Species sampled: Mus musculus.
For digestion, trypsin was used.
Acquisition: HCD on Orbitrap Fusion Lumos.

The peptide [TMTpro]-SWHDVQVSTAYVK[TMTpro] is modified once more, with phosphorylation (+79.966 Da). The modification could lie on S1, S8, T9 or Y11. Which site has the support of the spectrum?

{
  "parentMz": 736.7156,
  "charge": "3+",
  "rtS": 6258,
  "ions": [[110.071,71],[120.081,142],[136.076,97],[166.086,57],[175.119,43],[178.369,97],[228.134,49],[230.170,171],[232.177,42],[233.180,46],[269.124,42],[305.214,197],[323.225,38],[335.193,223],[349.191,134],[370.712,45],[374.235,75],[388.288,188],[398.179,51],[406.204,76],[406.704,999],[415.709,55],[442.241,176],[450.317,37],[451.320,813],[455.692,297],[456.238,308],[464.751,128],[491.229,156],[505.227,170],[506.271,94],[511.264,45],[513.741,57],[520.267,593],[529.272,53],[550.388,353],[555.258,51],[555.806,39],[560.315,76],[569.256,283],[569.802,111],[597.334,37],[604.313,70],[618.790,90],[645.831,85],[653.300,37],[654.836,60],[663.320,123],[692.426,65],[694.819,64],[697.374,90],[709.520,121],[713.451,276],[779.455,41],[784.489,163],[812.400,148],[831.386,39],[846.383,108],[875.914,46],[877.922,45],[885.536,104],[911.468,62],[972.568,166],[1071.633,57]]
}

The residue carrying it is S1: [TMTpro]-S[Phospho]WHDVQVSTAYVK[TMTpro]. S1 accounts for b4++ at 455.692, b5++ at 505.227 and b6++ at 569.256, which S8 cannot do. ion(s): b4++ at 455.692, b5++ at 505.227 and b6++ at 569.256 | fits: S1 | does not fit: T9. Modification at S1 explains b4++ at 455.692, b6++ at 569.256 and y3+ at 713.451; modification at Y11 does not.

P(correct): 0.99
Ions assigned: 451.320 = y1+; 550.388 = y2+; 713.451 = y3+; 784.489 = y4+; 885.536 = y5+; 972.568 = y6+; 1071.633 = y7+; 398.179 = b3++; 455.692 = b4++; 505.227 = b5++; 569.256 = b6++; 618.790 = b7++; 560.315 = b2-H3PO4+; 697.374 = b3-H3PO4+; 349.191 = b3-H3PO4++; 812.400 = b4-H3PO4+; 406.704 = b4-H3PO4++; 911.468 = b5-H3PO4+; 456.238 = b5-H3PO4++; 520.267 = b6-H3PO4++; 569.802 = b7-H3PO4++; 653.300 = b8-H2O++; 228.134 = int. VQ; 110.071 = H immonium; 136.076 = Y immonium; 305.214 = intact tag